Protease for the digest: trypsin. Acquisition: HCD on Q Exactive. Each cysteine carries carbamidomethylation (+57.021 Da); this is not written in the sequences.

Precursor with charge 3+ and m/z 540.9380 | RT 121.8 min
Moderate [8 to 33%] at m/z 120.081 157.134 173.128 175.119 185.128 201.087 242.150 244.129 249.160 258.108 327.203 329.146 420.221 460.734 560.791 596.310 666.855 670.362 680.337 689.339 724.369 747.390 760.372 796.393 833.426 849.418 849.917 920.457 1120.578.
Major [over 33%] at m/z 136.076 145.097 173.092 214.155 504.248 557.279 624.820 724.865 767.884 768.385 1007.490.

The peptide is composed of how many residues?
A total of 16 residues.

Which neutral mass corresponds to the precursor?
1619.792 Da, i.e. (m/z − 1.00728) × 3.

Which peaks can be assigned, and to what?
m/z 175.12: y1 +R
m/z 420.22: y4 +TGS
m/z 557.28: y5 +H
m/z 670.36: y6 +I
m/z 833.43: y7 +Y
m/z 920.46: y8 +S
m/z 460.73: y8²⁺
m/z 1007.49: y9 +S
m/z 504.25: y9²⁺
m/z 1120.58: y10 +I
m/z 560.79: y10²⁺
m/z 596.31: y11²⁺ +A
m/z 624.82: y12²⁺ +G
m/z 689.34: y13²⁺ +E
m/z 724.87: y14²⁺ +A
m/z 760.37: y15²⁺ +A
m/z 173.09: b2 +TA
m/z 244.13: b3 +A
m/z 680.34: b14²⁺
m/z 145.10: a2
m/z 157.13: internal-AI-CO
m/z 185.13: internal-AI
m/z 201.09: internal-AE
m/z 242.15: internal-GAI
m/z 258.11: internal-AEG
m/z 329.15: internal-AAEG
m/z 136.08: immonium Y

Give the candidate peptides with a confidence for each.
TAAEGAISSYIHTGSR
Match confidence: 99%
Runners-up: none

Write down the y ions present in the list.
y1, y4, y5, y6, y7, y8, y9, y10, y11, y12, y13, y14 and y15.